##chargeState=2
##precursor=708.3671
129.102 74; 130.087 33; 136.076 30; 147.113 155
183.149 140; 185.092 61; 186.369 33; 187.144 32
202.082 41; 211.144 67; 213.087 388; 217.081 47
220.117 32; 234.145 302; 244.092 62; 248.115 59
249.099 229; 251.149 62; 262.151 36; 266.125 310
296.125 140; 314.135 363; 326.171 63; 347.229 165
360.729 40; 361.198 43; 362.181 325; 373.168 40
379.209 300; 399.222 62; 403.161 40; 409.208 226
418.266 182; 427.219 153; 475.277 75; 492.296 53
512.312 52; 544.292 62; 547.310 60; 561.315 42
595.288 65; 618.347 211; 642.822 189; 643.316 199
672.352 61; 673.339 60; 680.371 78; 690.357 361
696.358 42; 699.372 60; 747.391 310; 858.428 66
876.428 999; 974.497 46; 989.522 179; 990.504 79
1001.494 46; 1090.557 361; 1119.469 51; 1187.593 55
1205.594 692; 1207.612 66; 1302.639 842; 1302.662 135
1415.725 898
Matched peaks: 129.10 [y1-H2O+], 130.09 [y1-NH3+], 147.11 [y1+], 183.15 [a2+], 185.09 [int(PD-CO)], 211.14 [b2+], 213.09 [int(PD)], 217.08 [int(DT)], 234.15 [y2+], 296.13 [int(PDT-H2O)], 314.14 [int(PDT)], 326.17 [b3+], 347.23 [y3+], 399.22 [a4+], 409.21 [b4-H2O+], 418.27 [y4+], 427.22 [b4+], 547.31 [y5+], 618.35 [y6+], 642.82 [y12-H2O++], 643.32 [y12-NH3++], 699.37 [precursor-H2O++], 747.39 [y7+], 858.43 [y8-H2O+], 876.43 [y8+], 989.52 [y9+], 1090.56 [y10+], 1187.59 [y11-H2O+], 1205.59 [y11+], 1302.64 [y12+], 1415.73 [precursor+]
Shortlist: {"LPDTIEEAEALSK": "very high"}
PTMs: none; Calculated monoisotopic mass: 1414.7191 Da; Error: +0.4 ppm; Intensity explained: 71%; Bond coverage: 12 of 12; Taxon: Trichoplusia ni; Neutral mass: 1414.720 Da; Residues whose order the peaks leave open: none

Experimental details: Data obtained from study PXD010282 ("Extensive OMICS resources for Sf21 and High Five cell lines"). Organisms in this study: Spodoptera frugiperda and Trichoplusia ni. Sample details: strain: High Five; material: cells; extract: tryptic peptides, high pH reversed-phase prefractionated; method: MaxQuant Andromeda peak list, HCD FTMS. Digest: trypsin. Multiply charged fragments may be listed at their singly charged m/z, since the data were charge-deconvoluted.